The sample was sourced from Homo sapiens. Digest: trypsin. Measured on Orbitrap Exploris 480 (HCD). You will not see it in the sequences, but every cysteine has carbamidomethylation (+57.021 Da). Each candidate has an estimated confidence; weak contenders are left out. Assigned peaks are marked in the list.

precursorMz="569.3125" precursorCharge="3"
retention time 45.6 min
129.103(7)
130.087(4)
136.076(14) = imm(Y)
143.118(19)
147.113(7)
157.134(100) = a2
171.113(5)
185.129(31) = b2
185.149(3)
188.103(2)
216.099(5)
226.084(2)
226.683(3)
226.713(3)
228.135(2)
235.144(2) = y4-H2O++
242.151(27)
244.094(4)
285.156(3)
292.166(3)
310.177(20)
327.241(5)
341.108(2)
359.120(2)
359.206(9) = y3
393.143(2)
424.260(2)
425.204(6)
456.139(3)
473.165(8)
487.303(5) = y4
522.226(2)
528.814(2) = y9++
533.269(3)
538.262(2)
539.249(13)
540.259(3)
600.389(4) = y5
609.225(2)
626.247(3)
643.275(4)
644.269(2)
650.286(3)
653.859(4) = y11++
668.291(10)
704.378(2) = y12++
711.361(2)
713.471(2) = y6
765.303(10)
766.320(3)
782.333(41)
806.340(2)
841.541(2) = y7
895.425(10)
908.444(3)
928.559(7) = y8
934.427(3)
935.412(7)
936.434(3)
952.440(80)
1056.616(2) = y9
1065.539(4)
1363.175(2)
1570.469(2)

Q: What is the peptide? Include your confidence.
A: ALNTSYQSQLIKPSR, confident
Likely co-fragmented peptide: ALGLNENDYK [z=2] - y1 147.11, b3 242.15, y2 310.18, y3 425.20, y4 539.25, y5 668.29, y6 782.33, y7 895.43, y8 952.44